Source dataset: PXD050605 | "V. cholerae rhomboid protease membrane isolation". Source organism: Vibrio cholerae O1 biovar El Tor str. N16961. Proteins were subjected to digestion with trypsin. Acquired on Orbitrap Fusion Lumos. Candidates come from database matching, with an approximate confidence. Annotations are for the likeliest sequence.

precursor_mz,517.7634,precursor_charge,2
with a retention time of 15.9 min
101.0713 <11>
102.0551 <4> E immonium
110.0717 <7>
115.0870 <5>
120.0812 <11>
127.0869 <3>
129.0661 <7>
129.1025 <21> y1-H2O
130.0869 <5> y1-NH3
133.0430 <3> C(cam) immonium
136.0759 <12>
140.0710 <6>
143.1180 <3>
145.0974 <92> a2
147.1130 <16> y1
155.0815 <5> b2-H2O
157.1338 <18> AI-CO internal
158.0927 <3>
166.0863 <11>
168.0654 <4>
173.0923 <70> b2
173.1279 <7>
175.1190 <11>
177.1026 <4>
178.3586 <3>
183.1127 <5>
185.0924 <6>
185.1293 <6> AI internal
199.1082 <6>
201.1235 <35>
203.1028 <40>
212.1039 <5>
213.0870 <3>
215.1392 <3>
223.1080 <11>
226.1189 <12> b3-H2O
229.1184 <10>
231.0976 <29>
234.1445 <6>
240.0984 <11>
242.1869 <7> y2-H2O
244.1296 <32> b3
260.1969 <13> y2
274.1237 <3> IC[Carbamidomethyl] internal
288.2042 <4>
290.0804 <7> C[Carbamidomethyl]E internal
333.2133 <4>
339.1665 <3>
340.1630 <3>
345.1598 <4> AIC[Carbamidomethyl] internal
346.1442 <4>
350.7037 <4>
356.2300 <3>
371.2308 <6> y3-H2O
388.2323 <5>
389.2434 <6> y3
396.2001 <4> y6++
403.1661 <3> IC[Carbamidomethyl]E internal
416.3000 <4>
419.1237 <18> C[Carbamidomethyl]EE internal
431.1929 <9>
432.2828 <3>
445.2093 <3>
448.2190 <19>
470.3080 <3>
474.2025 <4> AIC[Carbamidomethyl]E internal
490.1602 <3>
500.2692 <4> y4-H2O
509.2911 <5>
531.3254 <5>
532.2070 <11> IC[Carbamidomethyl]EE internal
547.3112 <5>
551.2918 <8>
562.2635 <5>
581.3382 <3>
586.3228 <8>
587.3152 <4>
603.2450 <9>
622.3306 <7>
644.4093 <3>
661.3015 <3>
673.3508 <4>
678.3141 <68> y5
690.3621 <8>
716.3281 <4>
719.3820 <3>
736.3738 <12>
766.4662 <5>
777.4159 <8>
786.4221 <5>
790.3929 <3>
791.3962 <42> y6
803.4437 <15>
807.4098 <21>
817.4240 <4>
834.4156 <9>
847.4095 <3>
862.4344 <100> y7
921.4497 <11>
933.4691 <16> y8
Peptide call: TAAIC[Carbamidomethyl]EELK
How sure: very high, 99%
Runners-up: nothing close
Modified residues: carbamidomethylation on C5
Molecular formula: C43H75N11O16S
Calculated mass: 1033.5114 Da
Error: +0.8 ppm
Backbone bonds with an ion: 7 of 8
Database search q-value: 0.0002
From protein: Glycerol kinase (glpK, Q9KLJ9)
Residues: 109-117
Measured neutral mass: 1033.512 Da
Order not shown by the fragments: C5-E6